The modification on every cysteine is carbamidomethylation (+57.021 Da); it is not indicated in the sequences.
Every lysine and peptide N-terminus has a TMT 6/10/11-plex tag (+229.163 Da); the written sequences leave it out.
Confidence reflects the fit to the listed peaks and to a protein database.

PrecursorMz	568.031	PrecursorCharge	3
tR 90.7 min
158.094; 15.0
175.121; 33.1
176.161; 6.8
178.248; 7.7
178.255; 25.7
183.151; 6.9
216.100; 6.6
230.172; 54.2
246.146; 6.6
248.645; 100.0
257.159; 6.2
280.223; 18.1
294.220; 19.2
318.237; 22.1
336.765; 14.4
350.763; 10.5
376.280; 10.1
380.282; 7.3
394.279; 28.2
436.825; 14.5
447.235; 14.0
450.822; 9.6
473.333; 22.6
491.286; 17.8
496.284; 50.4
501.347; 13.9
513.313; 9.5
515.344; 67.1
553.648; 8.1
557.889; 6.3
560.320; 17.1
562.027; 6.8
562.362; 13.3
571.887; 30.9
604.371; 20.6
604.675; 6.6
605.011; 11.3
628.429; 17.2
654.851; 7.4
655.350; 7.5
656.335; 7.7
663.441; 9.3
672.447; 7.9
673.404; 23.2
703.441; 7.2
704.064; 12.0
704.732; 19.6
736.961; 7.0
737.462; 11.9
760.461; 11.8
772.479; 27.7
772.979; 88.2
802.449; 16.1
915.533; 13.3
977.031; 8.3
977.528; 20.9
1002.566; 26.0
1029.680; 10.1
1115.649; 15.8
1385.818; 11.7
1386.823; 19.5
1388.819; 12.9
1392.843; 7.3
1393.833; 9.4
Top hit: KISLEILSQGR
P(correct): 80%
Not ruled out: KISLELLSQGR, 15%
I/L variants: identical fragment masses.
Neutral mass: 1701.071 Da
Ions assigned (top candidate): 158.094 -> y1-NH3 | 175.121 -> y1 | 230.172 -> intact tag | 294.220 -> b1^2+ | 350.763 -> b2^2+ | 394.279 -> b3^2+ | 447.235 -> y4 | 450.822 -> b4^2+ | 515.344 -> b5^2+ | 560.320 -> y5 | 562.027 -> p-H2O^3+ | 562.362 -> p-H2O^3+ iso1 | 571.887 -> b6^2+ | 628.429 -> b7^2+ | 673.404 -> y6 | 802.449 -> y7 | 915.533 -> y8 | 1002.566 -> y9 | 1029.680 -> b5 | 1115.649 -> y10

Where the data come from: Species: Desulfitobacterium hafniense DCB-2. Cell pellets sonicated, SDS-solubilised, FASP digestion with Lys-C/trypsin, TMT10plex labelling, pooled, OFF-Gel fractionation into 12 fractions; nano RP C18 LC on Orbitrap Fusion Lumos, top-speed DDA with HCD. Proteins were digested with trypsin. Precursors were fragmented using HCD; instrument: Orbitrap Fusion Lumos.